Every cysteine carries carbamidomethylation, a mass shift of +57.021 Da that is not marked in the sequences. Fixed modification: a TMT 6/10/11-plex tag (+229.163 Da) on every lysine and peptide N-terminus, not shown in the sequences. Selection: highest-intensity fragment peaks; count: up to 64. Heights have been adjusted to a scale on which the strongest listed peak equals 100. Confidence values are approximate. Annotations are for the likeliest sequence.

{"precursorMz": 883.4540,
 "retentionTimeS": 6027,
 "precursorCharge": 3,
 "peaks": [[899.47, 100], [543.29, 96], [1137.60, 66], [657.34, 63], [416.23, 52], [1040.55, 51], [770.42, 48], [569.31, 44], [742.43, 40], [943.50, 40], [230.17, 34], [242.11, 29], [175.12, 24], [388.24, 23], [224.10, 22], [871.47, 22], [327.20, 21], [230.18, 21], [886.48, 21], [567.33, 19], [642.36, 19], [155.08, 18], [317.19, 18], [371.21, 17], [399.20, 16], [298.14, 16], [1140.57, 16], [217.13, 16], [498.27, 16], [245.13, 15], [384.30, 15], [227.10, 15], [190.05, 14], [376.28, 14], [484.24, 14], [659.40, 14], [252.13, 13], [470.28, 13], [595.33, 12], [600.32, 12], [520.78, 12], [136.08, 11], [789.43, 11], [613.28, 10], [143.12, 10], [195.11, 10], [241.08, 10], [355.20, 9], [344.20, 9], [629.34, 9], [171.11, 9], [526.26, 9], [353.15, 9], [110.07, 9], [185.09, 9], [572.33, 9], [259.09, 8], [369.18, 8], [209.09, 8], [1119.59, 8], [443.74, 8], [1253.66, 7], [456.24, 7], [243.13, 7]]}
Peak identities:
175.12	y1
317.19	y3
543.29	y5
642.36	y6
789.43	y7
886.48	y8
443.74	y8++
943.50	y9
1040.55	y10
520.78	y10++
1137.60	y11
569.31	y11++
416.23	b2
600.32	b4
657.34	b5
770.42	b6
899.47	b7
1140.57	b10
1253.66	b11
526.26	y5-NH3
1119.59	y11-H2O
388.24	a2
572.33	a4
629.34	a5
742.43	a6
871.47	a7
143.12	internal GI-CO
155.08	internal PG
171.11	internal GI
185.09	internal PS
195.11	internal PP
209.09	internal EP-H2O
217.13	internal PF-CO
224.10	internal PSG-H2O
227.10	internal EP
241.08	internal EE-H2O
242.11	internal PSG
243.13	internal IE
245.13	internal PF
252.13	internal PPG
259.09	internal EE
298.14	internal PEA
344.20	internal PFV
355.20	internal PSGI
369.18	internal PEAA
399.20	internal PGPF
484.24	internal PSGIE
498.27	internal PGPFV
595.33	internal PPGPFV
613.28	internal PSGLEE
230.17	tag ion
First choice: GEPSGIEPSGLEEPPGPFVPEAAR (99%)
PTMs: only the fixed ones | Formula: C115[13C]4H183N28[15N]O39 | Calculated monoisotopic mass: 2647.3333 Da | Error: +2.6 ppm | Intensity explained: 86% | Cleavages seen: 16 of 23 | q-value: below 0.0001 | Protein: LIM domain-containing protein ajuba (AJUBA, Q96IF1) | Organism: Homo sapiens | Order taken from the database: G1-E2, P3-S4, P8-G10, P20-E21

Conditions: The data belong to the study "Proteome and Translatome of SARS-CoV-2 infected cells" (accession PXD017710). organism=Homo sapiens. Conditions of this sample: run type: fraction series; material: cells; fraction: 2. The proteins had been digested by trypsin. Instrument and fragmentation method: Q Exactive HF, HCD.